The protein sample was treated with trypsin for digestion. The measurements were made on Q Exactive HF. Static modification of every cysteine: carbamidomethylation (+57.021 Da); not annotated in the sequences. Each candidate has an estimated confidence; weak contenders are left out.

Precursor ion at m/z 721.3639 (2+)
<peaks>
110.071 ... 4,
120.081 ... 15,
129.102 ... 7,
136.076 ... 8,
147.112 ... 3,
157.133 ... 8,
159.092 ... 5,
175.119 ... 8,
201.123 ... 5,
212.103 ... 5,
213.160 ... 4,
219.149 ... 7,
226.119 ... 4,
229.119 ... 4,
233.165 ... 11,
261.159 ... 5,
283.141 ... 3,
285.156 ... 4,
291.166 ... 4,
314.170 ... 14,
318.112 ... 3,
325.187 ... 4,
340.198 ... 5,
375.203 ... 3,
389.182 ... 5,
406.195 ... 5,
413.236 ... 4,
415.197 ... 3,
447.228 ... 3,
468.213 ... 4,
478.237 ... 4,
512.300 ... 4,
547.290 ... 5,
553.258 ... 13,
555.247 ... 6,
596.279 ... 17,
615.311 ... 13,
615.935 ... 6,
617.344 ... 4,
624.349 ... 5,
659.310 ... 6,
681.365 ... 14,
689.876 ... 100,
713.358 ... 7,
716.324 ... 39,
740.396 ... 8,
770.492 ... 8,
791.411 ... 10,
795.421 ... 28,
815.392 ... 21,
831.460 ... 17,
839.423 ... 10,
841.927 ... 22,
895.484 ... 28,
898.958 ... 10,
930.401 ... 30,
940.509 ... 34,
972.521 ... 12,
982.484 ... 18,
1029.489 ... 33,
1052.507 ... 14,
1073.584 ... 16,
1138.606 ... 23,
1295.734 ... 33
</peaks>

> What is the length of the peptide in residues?
The peptide is 13 residues long.

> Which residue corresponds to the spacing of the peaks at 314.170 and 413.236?
Gap of 99.066 observed, consistent with residue mass 99.068 for valine (V).

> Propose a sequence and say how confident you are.
1. AIEVVDVYFDGSK (prob. 99%)

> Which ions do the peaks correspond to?
immonium F 120.081
y1-H2O 129.102
immonium Y 136.076
y1 147.112
a2 157.133
y3 291.166
b3 314.170
y4 406.195
b4 413.236
b5 512.300
y5 553.258
y6 716.324
y7 815.392
y9 1029.489

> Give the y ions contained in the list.
y1, y3, y4, y5, y6, y7 and y9.

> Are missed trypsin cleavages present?
No, none.